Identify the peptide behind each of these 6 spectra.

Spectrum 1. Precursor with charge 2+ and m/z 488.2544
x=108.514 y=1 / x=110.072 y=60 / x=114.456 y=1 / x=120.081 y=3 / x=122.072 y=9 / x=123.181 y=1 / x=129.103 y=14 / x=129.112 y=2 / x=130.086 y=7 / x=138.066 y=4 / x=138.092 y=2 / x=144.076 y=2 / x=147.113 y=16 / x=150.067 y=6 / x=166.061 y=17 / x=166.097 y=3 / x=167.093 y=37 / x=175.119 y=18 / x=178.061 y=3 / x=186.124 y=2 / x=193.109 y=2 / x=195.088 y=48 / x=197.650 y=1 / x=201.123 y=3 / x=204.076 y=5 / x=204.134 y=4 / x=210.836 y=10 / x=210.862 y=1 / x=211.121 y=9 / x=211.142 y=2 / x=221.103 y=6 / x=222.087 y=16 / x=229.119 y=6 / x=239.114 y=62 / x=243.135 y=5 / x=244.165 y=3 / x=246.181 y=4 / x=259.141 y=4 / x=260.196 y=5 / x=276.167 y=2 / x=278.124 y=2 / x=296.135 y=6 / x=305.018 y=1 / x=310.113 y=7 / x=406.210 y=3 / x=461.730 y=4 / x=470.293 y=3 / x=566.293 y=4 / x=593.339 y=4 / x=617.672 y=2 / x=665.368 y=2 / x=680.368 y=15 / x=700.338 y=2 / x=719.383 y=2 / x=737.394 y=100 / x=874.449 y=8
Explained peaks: [(110.072, "Imm-H"), (120.081, "Imm-F"), (129.112, "Imm-R"), (167.093, "int. HG-CO"), (175.119, "y(1)"), (195.088, "int. HG"), (211.121, "a(2)"), (221.103, "b(2)-H2O"), (239.114, "b(2)"), (259.141, "y(2)-NH3"), (276.167, "y(2)"), (278.124, "b(3)-H2O"), (296.135, "b(3)"), (406.210, "y(3)-NH3"), (593.339, "y(5)"), (680.368, "y(6)"), (700.338, "b(7)"), (719.383, "y(7)-H2O"), (737.394, "y(7)"), (874.449, "y(8)")]
Top hit: THGSGLFTR (prob. 0.99)
Chemical formula: C42H66N14O13
Precursor error: +0.9 ppm
Protein: Polyribonucleotide nucleotidyltransferase (pnp, P50849)
Precursor neutral mass: 974.494 Da

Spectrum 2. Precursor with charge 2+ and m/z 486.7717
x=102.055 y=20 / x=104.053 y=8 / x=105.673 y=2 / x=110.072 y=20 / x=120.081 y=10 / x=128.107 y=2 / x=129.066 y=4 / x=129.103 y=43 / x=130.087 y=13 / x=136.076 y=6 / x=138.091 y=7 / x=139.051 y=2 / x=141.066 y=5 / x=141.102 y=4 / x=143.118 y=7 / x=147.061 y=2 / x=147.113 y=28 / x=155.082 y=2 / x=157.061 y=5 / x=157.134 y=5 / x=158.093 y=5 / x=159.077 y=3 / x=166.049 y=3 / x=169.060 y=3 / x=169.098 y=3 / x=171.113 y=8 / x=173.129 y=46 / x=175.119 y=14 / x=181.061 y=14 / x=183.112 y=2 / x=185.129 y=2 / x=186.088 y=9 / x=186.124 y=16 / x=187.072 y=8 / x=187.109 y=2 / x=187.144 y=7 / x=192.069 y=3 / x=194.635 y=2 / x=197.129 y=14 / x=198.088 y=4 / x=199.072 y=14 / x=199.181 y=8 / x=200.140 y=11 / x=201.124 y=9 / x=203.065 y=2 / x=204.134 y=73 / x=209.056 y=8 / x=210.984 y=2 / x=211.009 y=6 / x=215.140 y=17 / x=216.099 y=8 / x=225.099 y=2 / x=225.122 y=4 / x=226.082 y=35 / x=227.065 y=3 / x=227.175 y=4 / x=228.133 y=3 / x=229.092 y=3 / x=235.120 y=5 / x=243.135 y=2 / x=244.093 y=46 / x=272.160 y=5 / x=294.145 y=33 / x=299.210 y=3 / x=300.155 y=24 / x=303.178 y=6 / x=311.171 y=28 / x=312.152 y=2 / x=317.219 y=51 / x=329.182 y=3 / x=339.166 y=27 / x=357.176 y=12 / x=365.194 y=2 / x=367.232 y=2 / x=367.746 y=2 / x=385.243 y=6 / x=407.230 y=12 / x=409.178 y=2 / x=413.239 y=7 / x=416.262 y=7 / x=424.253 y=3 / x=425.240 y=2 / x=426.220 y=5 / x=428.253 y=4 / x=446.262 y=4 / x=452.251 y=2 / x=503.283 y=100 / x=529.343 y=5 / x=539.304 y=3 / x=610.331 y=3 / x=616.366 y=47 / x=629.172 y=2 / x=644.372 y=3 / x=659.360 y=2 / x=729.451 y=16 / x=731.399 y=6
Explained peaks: [(102.055, "a(1)"), (129.103, "y(1)-H2O"), (130.087, "y(1)-NH3"), (143.118, "int. LG-CO"), (147.113, "y(1)"), (159.077, "int. GE-CO"), (169.060, "int. GE-H2O"), (171.113, "int. LG"), (186.124, "y(2)-H2O"), (187.072, "int. GE"), (187.109, "y(2)-NH3"), (199.181, "int. LL-CO"), (200.140, "int. NL-CO"), (204.134, "y(2)"), (215.140, "int. EI-CO"), (216.099, "a(2)"), (225.122, "int. EI-H2O"), (226.082, "b(2)-H2O"), (227.065, "b(2)-NH3"), (227.175, "int. LL"), (228.133, "int. NL"), (243.135, "int. EI"), (244.093, "b(2)"), (299.210, "y(3)-H2O"), (300.155, "int. LGE"), (317.219, "y(3)"), (329.182, "a(3)"), (339.166, "b(3)-H2O"), (357.176, "b(3)"), (413.239, "int. LLGE"), (428.253, "y(4)-H2O"), (446.262, "y(4)"), (452.251, "b(4)-H2O"), (503.283, "y(5)"), (616.366, "y(6)"), (729.451, "y(7)")]
Top hit: ENLLGEIGK (prob. 0.99)
Chemical formula: C42H73N11O15
Precursor error: +0.1 ppm
Protein: Probable acyl-CoA dehydrogenase (fadE, O32176)
Precursor neutral mass: 971.529 Da

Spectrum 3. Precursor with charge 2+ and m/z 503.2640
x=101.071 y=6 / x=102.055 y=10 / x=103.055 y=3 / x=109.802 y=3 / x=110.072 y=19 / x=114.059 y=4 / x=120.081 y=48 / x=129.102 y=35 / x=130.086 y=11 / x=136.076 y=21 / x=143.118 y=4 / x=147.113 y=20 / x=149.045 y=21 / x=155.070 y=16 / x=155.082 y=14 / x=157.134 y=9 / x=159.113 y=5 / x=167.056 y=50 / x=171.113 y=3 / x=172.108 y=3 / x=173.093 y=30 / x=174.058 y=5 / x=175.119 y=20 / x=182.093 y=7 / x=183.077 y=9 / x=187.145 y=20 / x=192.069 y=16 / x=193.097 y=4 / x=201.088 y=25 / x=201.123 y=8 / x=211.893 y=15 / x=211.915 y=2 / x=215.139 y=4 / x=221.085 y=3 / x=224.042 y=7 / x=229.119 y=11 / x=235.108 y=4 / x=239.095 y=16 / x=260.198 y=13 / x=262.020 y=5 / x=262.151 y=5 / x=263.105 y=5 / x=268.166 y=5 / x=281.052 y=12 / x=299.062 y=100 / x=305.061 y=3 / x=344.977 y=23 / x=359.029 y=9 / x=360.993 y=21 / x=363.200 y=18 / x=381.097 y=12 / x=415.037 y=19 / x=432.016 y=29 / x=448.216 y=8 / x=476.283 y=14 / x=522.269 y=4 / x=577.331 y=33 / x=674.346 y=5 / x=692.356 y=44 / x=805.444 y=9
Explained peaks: [(102.055, "a(1)"), (173.093, "a(2)"), (175.119, "y(1)"), (183.077, "b(2)-H2O"), (201.088, "b(2)"), (262.151, "y(2)"), (363.200, "y(3)"), (476.283, "y(4)"), (577.331, "y(5)"), (674.346, "y(6)-H2O"), (692.356, "y(6)"), (805.444, "y(7)")]
Top hit: EAIDTITSR (prob. 0.99)
Chemical formula: C41H72N12O17
Precursor error: -0.4 ppm
Protein: Probable oxidoreductase YoaE (yoaE, C0SP82)
Precursor neutral mass: 1004.513 Da

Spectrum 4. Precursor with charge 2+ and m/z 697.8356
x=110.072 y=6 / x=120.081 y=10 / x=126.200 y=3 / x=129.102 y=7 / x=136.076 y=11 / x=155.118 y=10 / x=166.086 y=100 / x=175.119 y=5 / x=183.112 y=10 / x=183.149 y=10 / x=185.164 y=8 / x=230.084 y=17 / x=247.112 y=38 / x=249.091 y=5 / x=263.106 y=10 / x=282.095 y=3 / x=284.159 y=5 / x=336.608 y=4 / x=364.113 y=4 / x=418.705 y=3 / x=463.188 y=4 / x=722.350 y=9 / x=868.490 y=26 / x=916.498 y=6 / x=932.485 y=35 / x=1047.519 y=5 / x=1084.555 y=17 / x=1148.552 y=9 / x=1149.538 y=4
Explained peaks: [(175.119, "y(1)"), (183.112, "b(2)-CH4SO"), (247.112, "b(2)"), (284.159, "b(3)-CH4SO"), (463.188, "b(4)"), (722.350, "y(6)"), (868.490, "y(8)-CH4SO"), (932.485, "y(8)"), (1047.519, "y(9)"), (1148.552, "y(10)")]
Top hit: VM[Oxidation]TDPIADM[Oxidation]LTR (prob. 0.90)
Chemical formula: C57H99N15O21S2
Precursor error: -1.1 ppm
Protein: Small ribosomal subunit protein uS8 (rpsH, P12879)
Precursor neutral mass: 1393.657 Da

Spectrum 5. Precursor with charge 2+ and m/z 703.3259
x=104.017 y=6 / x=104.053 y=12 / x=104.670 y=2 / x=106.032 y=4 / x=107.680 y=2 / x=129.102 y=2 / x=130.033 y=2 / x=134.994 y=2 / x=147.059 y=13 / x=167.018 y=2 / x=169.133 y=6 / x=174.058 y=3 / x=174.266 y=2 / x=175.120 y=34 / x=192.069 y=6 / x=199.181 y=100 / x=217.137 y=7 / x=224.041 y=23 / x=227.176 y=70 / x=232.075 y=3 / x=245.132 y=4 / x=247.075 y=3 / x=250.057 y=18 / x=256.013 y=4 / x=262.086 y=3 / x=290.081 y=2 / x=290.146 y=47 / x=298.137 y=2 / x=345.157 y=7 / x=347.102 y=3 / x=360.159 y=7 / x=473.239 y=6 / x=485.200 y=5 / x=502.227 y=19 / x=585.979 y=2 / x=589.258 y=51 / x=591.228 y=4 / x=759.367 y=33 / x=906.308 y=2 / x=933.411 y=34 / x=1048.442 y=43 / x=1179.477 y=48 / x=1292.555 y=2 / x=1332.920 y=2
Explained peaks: [(104.053, "Imm-M"), (175.120, "y(1)"), (199.181, "a(2)"), (217.137, "int. LM-CO"), (227.176, "b(2)"), (232.075, "int. C[+71.0371]G"), (245.132, "int. LM"), (247.075, "int. MD"), (262.086, "int. DC[+71.0371]-CO"), (290.081, "int. DC[+71.0371]"), (290.146, "y(2)"), (345.157, "int. C[+71.0371]GI"), (347.102, "int. DC[+71.0371]G"), (360.159, "int. LMD"), (473.239, "b(4)"), (485.200, "y(4)-NH3"), (502.227, "y(4)"), (589.258, "y(5)"), (759.367, "y(7)"), (933.411, "y(8)"), (1048.442, "y(9)"), (1179.477, "y(10)"), (1292.555, "y(11)")]
Top hit: ILMDC[+71.0371]GISPDDR (prob. 0.90)
Precursor neutral mass: 1404.637 Da

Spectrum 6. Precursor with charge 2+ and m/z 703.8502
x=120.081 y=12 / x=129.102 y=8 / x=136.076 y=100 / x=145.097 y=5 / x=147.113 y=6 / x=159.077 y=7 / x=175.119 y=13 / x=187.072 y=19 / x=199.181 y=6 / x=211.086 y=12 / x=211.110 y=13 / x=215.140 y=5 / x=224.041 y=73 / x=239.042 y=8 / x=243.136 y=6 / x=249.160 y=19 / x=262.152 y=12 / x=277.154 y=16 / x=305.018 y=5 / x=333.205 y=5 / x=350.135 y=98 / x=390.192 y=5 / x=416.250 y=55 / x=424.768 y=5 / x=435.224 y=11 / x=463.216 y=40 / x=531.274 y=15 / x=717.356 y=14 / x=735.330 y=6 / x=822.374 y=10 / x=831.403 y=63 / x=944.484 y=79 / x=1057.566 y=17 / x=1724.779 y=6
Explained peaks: [(129.102, "y(1)-H2O"), (136.076, "Imm-Y"), (147.113, "y(1)"), (159.077, "a(2)"), (187.072, "b(2)"), (249.160, "int. YI-CO"), (277.154, "int. YI"), (350.135, "b(3)"), (416.250, "y(4)"), (435.224, "a(4)"), (463.216, "b(4)"), (531.274, "y(5)"), (717.356, "y(6)"), (831.403, "y(7)"), (944.484, "y(8)"), (1057.566, "y(9)")]
Top hit: GEYIINWDPATK (prob. 0.99)
Chemical formula: C65H95N15O20
Precursor error: -1.4 ppm
Protein: Valine--tRNA ligase (valS, Q05873)
Precursor neutral mass: 1405.686 Da

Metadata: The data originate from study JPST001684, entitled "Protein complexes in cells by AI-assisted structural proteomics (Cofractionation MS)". organism=Bacillus subtilis subsp. subtilis str. 168. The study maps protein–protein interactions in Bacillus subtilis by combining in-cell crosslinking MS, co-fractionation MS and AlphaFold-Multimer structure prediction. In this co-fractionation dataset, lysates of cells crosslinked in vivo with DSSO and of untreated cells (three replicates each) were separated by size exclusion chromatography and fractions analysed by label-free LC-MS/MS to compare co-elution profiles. enzyme=trypsin. Acquisition instrument: Q Exactive.